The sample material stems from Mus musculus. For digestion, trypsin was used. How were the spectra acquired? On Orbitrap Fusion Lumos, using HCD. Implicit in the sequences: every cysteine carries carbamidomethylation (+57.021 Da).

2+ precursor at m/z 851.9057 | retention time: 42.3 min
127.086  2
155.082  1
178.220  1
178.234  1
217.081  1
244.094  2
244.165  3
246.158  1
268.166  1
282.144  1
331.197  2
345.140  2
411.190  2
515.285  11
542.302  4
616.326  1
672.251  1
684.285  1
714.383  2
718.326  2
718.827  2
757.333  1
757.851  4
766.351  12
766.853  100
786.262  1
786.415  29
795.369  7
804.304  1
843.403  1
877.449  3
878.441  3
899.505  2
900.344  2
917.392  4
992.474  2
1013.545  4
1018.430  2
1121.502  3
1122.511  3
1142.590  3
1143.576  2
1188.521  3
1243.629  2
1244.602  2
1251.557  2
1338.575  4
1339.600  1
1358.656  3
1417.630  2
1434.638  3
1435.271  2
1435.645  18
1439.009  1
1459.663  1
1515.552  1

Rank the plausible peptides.
* SEQDTENIPENSLAR (90%)

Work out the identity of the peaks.
* 246.158 = y2+
* 786.415 = y7+
* 899.505 = y8+
* 1013.545 = y9+
* 1142.590 = y10+
* 1243.629 = y11+
* 1358.656 = y12+
* 217.081 = b2+
* 345.140 = b3+
* 804.304 = b7+
* 917.392 = b8+
* 542.302 = y5-H2O+
* 672.251 = b6-H2O+
* 843.403 = p-NH3++
Apparently also in the isolation window: LGPPSEEDYAQPSSPK/2 at m/z 851.40, with y2+ 244.165, b3+ 268.166, y3+ 331.197, y5+ 515.285, y7+ 714.383, y8+ 877.449, y9+ 992.474, y13+ 1434.638